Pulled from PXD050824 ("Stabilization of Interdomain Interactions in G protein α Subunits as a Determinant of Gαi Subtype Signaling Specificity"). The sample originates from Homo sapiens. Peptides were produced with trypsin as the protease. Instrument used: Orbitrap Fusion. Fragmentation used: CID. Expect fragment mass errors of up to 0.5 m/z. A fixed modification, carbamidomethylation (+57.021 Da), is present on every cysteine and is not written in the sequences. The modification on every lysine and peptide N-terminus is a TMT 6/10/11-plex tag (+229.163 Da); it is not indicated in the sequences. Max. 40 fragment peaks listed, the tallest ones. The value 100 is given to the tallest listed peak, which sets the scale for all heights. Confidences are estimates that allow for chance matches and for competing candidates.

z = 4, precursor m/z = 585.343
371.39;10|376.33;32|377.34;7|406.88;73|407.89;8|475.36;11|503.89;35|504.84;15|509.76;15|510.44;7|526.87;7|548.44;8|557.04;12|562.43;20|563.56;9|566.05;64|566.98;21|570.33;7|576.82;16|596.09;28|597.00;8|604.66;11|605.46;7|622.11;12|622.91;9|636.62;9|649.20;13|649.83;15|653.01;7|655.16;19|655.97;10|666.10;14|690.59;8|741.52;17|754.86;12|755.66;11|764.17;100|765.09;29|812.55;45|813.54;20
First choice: LGLGGNAPVSIPQQSQSVK 99%
Formula: C97[13C]8H178N26[15N]2O31
Explained intensity: 59%
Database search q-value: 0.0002
Organism: Homo sapiens
Residues whose order the peaks leave open: L1-G4, G5-N6, P8-V9, P12-S15
Assignments:
371.39;10 [unknown]|376.33;32 [y1]|377.34;7 [y1+i]|406.88;73 [b7(2+)]|407.89;8 [unknown]|475.36;11 [y2]|503.89;35 [unknown]|504.84;15 [unknown]|509.76;15 [unknown]|510.44;7 [unknown]|526.87;7 [unknown]|548.44;8 [b10(2+)]|557.04;12 [unknown]|562.43;20 [y3]|563.56;9 [y3+i]|566.05;64 [y8(2+)]|566.98;21 [unknown]|570.33;7 [b4]|576.82;16 [unknown]|596.09;28 [b11-H2O(2+)]|597.00;8 [unknown]|604.66;11 [unknown]|605.46;7 [unknown]|622.11;12 [unknown]|622.91;9 [unknown]|636.62;9 [unknown]|649.20;13 [unknown]|649.83;15 [unknown]|653.01;7 [unknown]|655.16;19 [unknown]|655.97;10 [unknown]|666.10;14 [y10(2+)]|690.59;8 [y4]|741.52;17 [b6]|754.86;12 [unknown]|755.66;11 [unknown]|764.17;100 [y12(2+)]|765.09;29 [unknown]|812.55;45 [b7]|813.54;20 [b7+i]